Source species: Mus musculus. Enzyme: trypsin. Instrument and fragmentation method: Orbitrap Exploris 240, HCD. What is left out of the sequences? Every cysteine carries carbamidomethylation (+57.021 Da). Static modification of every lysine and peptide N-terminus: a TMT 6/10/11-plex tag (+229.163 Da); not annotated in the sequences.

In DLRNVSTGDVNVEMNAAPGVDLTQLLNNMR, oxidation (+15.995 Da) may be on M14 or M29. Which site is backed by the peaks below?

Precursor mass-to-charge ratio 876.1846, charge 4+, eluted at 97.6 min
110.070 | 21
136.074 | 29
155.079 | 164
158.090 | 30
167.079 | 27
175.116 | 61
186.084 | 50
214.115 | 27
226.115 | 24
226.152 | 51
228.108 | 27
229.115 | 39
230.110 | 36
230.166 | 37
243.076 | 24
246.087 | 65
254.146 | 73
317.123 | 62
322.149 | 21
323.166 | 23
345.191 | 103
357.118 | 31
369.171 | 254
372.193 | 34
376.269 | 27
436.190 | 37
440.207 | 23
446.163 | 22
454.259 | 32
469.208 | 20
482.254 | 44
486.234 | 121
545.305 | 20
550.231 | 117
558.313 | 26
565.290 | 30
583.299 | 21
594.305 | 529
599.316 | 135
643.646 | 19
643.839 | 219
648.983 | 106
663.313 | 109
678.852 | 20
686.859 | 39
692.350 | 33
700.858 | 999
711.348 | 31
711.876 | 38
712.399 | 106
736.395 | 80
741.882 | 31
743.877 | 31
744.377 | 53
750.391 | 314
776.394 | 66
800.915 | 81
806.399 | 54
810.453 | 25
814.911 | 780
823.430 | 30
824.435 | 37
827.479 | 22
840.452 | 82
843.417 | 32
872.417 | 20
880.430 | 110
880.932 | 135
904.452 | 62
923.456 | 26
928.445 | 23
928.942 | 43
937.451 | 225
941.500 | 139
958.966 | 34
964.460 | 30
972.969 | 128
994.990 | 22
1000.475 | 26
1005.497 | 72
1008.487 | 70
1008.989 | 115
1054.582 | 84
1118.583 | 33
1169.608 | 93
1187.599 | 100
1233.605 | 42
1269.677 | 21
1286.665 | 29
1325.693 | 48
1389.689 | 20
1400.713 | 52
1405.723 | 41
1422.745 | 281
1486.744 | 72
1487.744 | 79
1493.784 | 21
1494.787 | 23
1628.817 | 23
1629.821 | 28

y4 at 550.231, b14²⁺ at 880.430 and b16²⁺ at 972.969: consistent with M29, not with M14. The modification resides on M29; written in full, DLRNVSTGDVNVEMNAAPGVDLTQLLNNM[Oxidation]R.

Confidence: 0.99
Marked peaks:
| m/z | ion |
|---|---|
| 175.116 | y1 +R |
| 322.149 | y2 +M[Oxidation] |
| 436.190 | y3 +N |
| 550.231 | y4 +N |
| 663.313 | y5 +L |
| 776.394 | y6 +L |
| 904.452 | y7 +Q |
| 1005.497 | y8 +T |
| 1118.583 | y9 +L |
| 1233.605 | y10 +D |
| 1389.689 | y12 +GV |
| 1486.744 | y13 +P |
| 743.877 | y13²⁺ |
| 345.191 | b1 +D |
| 827.479 | b5 |
| 1187.599 | b9 |
| 594.305 | b9²⁺ |
| 1286.665 | b10 +V |
| 643.839 | b10²⁺ |
| 1400.713 | b11 +N |
| 700.858 | b11²⁺ |
| 750.391 | b12²⁺ +V |
| 1628.817 | b13 +E |
| 814.911 | b13²⁺ |
| 880.430 | b14²⁺ +M |
| 937.451 | b15²⁺ +N |
| 972.969 | b16²⁺ +A |
| 1008.487 | b17²⁺ +A |
| 158.090 | y1-NH3 |
| 372.193 | y3-CH4SO |
| 486.234 | y4-CH4SO |
| 599.316 | y5-CH4SO |
| 712.399 | y6-CH4SO |
| 840.452 | y7-CH4SO |
| 941.500 | y8-CH4SO |
| 1054.582 | y9-CH4SO |
| 1169.608 | y10-CH4SO |
| 1325.693 | y12-CH4SO |
| 1422.745 | y13-CH4SO |
| 711.876 | y13-CH4SO²⁺ |
| 1493.784 | y14-CH4SO |
| 810.453 | b5-NH3 |
| 692.350 | b11-NH3²⁺ |
| 741.882 | b12-NH3²⁺ |
| 806.399 | b13-NH3²⁺ |
| 928.445 | b15-H2O²⁺ |
| 928.942 | b15-NH3²⁺ |
| 964.460 | b16-NH3²⁺ |
| 155.079 | int PG |
| 186.084 | int NA |
| 214.115 | int NV |
| 226.115 | int APG |
| 229.115 | int VE |
| 230.110 | int TQ |
| 246.087 | int MN |
| 254.146 | int PGV |
| 317.123 | int MNA |
| 369.171 | int PGVD |
| 446.163 | int EMNA |
| 482.254 | int PGVDL |
| 583.299 | int PGVDLT |
| 230.166 | whole tag |
| 744.377 | y13²⁺ isotope |
| 880.932 | b14²⁺ isotope |
| 1008.989 | b17²⁺ isotope |
| 1487.744 | y13 isotope |
| 1494.787 | y14-CH4SO isotope |
| 1629.821 | b13 isotope |